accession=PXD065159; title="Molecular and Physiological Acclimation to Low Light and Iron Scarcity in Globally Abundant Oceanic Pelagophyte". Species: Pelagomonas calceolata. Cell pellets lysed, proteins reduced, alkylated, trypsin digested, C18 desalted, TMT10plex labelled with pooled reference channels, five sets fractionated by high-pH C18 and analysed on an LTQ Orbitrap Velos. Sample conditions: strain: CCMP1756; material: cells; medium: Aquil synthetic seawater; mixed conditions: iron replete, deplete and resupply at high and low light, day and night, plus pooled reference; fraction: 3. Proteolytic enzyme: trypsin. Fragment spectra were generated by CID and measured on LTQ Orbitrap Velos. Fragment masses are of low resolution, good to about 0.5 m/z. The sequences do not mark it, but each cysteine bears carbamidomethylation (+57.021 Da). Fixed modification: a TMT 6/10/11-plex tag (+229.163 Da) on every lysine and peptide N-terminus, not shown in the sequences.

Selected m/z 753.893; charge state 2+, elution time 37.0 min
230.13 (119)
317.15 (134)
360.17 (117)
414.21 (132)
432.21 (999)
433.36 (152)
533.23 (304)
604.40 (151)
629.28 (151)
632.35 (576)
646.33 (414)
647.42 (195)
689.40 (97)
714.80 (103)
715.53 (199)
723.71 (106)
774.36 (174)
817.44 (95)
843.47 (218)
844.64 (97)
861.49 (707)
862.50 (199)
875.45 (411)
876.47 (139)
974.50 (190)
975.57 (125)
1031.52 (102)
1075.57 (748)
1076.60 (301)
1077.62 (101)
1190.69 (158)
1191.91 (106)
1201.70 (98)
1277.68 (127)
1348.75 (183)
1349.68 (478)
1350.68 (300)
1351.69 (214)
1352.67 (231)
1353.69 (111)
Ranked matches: {"SDTVTQPTAAMR": "99%"}
Mods: only the fixed ones
Molecular formula: C59[13C]4H108N17[15N]O22S
Explained intensity: 73%
Cleavages seen: 7 of 11
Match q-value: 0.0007
From protein: Aromatic amino acid beta-eliminating lyase/threonine aldolase domain-containing protein (PECAL_5P28590, A0A8J2T1Z4)
Position in protein: 32-43
Organism: Pelagomonas calceolata
Marked peaks: 646.33 = y6; 774.36 = y7; 875.45 = y8; 974.50 = y9; 1075.57 = y10; 1190.69 = y11; 317.15 = b1; 432.21 = b2; 533.23 = b3; 632.35 = b4; 861.49 = b6; 1201.70 = b10; 360.17 = y3-NH3; 629.28 = y6-NH3; 414.21 = b2-H2O; 843.47 = b6-H2O; 604.40 = a4; 1031.52 = a8; 433.36 = b2 M+1; 647.42 = y6 M+1; 844.64 = b6-H2O M+1; 862.50 = b6 M+1; 876.47 = y8 M+1; 975.57 = y9 M+1; 1076.60 = y10 M+1